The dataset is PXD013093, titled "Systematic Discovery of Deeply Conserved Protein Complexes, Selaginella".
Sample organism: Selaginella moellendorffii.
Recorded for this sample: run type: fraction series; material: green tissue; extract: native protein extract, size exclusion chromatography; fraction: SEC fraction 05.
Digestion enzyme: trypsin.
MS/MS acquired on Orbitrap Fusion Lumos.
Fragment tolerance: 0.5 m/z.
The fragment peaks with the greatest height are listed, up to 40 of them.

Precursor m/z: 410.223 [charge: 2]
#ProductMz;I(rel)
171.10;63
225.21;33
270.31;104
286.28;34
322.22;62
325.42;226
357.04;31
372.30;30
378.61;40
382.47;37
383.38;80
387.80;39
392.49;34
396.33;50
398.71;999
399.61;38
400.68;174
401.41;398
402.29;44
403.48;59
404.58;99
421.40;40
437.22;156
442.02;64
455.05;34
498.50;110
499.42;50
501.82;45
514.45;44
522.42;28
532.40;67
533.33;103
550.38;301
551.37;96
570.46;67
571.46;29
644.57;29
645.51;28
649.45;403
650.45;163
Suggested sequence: GIVLDM[Oxidation]R (99%)
Monoisotopic mass: 818.4320 Da
Bond coverage: 4 of 6
Neutral mass: 818.431 Da
Residues whose order the peaks leave open: G1-I2, M6-R7
Ions assigned: [(270.31, "b3"), (322.22, "y2"), (325.42, "y5^2"), (383.38, "b4"), (401.41, "p-H2O^2"), (437.22, "y3"), (498.50, "b5"), (532.40, "y4-H2O"), (533.33, "y4-NH3"), (550.38, "y4"), (551.37, "y4+i"), (649.45, "y5"), (650.45, "y5+i")]